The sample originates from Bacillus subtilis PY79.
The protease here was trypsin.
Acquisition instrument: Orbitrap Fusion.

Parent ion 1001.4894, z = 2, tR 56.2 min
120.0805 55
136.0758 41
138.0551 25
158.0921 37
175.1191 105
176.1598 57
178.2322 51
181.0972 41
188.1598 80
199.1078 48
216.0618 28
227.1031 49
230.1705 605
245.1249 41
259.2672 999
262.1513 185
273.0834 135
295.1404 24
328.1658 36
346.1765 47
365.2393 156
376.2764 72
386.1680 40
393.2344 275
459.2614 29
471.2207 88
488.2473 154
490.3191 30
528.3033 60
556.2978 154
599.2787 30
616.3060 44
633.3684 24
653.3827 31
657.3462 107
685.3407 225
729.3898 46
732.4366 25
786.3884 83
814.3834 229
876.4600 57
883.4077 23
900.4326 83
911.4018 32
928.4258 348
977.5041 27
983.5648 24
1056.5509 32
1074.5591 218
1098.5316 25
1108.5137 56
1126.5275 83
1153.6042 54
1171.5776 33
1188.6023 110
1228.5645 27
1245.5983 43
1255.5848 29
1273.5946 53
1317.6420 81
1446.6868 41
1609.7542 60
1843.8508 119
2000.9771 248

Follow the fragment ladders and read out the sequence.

Charge 2+ and m/z 1001.4894 put the neutral mass of the precursor at 2000.964 Da.

y series, C-terminal residue first, counted from water plus a proton (19.018):
y1 175.1191: +156.1013 = R
y2 262.1513: +87.0322 = S
y4 488.2473: +226.0960 = maybe E + P; order not shown
y5 616.3060: +128.0587 = Q
y6 729.3898: +113.0838 = L/I
y7 876.4600: +147.0702 = F
y8 977.5041: +101.0441 = T
y9 1074.5591: +97.0550 = P
y10 1188.6023: +114.0432 = N
y11 1317.6420: +129.0397 = E
y12 1446.6868: +129.0448 = E
y13 1609.7542: +163.0674 = Y
Gap between the last y ion and the whole peptide (MH+): 392.22 = Y with the terminal +229.16

Reading the b ions from the N-terminus, with a proton (1.007) as the start:
b1 393.2344: +392.2271 = Y with the terminal +229.16
b2 556.2978: +163.0634 = Y
b3 685.3407: +129.0429 = E
b4 814.3834: +129.0427 = E
b5 928.4258: +114.0424 = N
b7 1126.5275: +198.1017 = maybe P + T; order not shown
b8 1273.5946: +147.0671 = F

Sequence with mass gaps: [+229.1629]-YYEENPTFLQ[226.0960 Da]SR. Mass does not tell L from I, so L stands for either.

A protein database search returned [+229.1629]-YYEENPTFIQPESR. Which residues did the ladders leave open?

Gap 226.0960 -> PE (226.095)
Peptide mass: 2000.968 Da (calculated).

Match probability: 99%
Annotation:
120.0805	F immonium
136.0758	Y immonium
158.0921	y1-17
175.1191	y1
181.0972	PT-18 internal
199.1078	PT internal
227.1031	PE internal
230.1705	tag ion
245.1249	y2-17
262.1513	y2
328.1658	PTF-18 internal
346.1765	PTF internal
365.2393	a1
393.2344	b1
459.2614	PTFI internal
471.2207	y4-17
488.2473	y4
528.3033	a2
556.2978	b2
599.2787	y5-17
616.3060	y5
657.3462	a3
685.3407	b3
729.3898	y6
786.3884	a4
814.3834	b4
876.4600	y7
900.4326	a5
911.4018	b5-17
928.4258	b5
977.5041	y8
1056.5509	y9-18
1074.5591	y9
1098.5316	a7
1108.5137	b7-18
1126.5275	b7
1171.5776	y10-17
1188.6023	y10
1245.5983	a8
1255.5848	b8-18
1273.5946	b8
1317.6420	y11
1446.6868	y12
1609.7542	y13